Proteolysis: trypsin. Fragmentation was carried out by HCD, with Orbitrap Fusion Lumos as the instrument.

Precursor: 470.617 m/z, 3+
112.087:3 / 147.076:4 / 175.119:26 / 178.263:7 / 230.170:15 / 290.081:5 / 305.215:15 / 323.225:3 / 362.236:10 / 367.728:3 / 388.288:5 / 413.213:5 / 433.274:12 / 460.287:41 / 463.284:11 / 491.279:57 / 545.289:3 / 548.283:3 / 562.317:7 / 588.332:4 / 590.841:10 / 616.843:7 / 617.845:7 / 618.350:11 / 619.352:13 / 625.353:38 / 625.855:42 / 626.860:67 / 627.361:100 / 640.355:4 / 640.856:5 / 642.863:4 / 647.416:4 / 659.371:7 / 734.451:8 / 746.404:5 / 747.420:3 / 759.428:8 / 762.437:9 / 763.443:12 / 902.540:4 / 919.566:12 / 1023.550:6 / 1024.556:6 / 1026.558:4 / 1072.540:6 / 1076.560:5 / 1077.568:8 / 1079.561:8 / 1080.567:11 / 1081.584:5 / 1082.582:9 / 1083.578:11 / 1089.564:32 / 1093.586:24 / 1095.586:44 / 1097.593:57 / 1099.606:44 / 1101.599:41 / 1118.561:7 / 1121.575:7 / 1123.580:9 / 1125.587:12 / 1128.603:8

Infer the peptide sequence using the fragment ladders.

Precursor record: m/z 470.617 | charge 3+ | neutral mass 1408.829 Da.

Beginning at a proton (1.007), read the b ions from the N-terminus:
b1 362.236: +361.229 = G with the terminal +304.21
b2 491.279: +129.043 = E
b3 588.332: +97.053 = P
b4 659.371: +71.039 = A
b5 746.404: +87.033 = S
Step from the last b ion to MH+ less water: 645.42 = unidentified residues

What the steps support is (tmtpro)-GEPAS[645.42]; they leave the rest open.

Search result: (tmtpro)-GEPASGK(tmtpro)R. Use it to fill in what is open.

Gap 645.42 -> GK(tmtpro)R (645.425)
Whole peptide: calculated 1408.828 Da, measured 1408.829.

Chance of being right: 99%
Peak assignments:
491.279 b2
460.287 y6++
175.119 y1
305.215 cleaved tag
919.566 y6
463.284 a2
362.236 b1
734.451 y4-NH3
659.371 b4
746.404 b5
902.540 y6-NH3
647.416 y3-NH3
588.332 b3
367.728 y4-NH3++
112.087 imm(R-NH3)